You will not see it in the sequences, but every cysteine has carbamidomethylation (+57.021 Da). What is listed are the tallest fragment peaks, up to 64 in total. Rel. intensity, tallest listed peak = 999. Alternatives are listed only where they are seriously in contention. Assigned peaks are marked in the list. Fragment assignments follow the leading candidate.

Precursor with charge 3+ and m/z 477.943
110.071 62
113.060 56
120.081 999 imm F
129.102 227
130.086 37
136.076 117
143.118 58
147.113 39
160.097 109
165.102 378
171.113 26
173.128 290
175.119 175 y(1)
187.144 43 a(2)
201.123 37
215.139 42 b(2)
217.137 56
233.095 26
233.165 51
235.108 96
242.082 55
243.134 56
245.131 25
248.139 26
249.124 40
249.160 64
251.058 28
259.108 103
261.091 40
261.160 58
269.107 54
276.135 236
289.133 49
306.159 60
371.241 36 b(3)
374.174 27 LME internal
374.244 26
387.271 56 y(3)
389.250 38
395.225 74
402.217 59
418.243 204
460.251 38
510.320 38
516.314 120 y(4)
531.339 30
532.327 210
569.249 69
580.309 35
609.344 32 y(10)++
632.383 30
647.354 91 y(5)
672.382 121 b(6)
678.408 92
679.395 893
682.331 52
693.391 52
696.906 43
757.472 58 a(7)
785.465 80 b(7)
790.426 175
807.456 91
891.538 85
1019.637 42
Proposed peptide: TIRPFGLMELVR (prob. 99%)
PTMs: none
Formula: C65H110N18O16S
Monoisotopic mass: 1430.8068 Da
Share of listed intensity explained: 28%
Bonds covered: 7 of 11
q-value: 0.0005
Residues whose order the peaks leave open: T1-I2, P4-G6, L10-V11

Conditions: Digest: trypsin. Fragmentation: HCD; instrument: Orbitrap Exploris 480.